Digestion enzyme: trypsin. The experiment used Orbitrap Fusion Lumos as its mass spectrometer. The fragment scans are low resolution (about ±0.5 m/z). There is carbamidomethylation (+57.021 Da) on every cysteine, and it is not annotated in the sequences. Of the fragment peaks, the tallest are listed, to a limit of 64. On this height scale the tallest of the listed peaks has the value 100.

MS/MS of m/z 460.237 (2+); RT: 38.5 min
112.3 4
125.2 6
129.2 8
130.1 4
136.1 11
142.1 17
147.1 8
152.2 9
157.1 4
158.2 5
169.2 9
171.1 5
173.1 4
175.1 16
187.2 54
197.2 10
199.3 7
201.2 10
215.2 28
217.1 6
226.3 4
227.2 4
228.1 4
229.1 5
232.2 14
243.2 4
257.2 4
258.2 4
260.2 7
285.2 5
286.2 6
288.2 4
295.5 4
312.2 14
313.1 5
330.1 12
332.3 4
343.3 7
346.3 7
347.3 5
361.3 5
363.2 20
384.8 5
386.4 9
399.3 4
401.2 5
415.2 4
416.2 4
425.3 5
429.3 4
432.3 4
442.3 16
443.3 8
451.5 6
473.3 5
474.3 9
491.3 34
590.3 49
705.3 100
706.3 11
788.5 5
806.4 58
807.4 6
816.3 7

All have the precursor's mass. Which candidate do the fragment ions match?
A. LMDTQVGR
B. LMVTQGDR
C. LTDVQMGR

Answer: C (LTDVQMGR).

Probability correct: 99%
Peaks accounted for: y1 175.1 | y2 232.2 | y3 363.2 | y4 491.3 | y5 590.3 | y6 705.3 | y7 806.4 | b2 215.2 | b3 330.1 | b4 429.3 | y1-H2O 157.1 | y1-NH3 158.2 | y3-NH3 346.3 | y4-H2O 473.3 | y4-NH3 474.3 | y7-H2O 788.5 | b2-H2O 197.2 | b3-H2O 312.2 | a2 187.2 | y6 isotope 706.3 | y7 isotope 807.4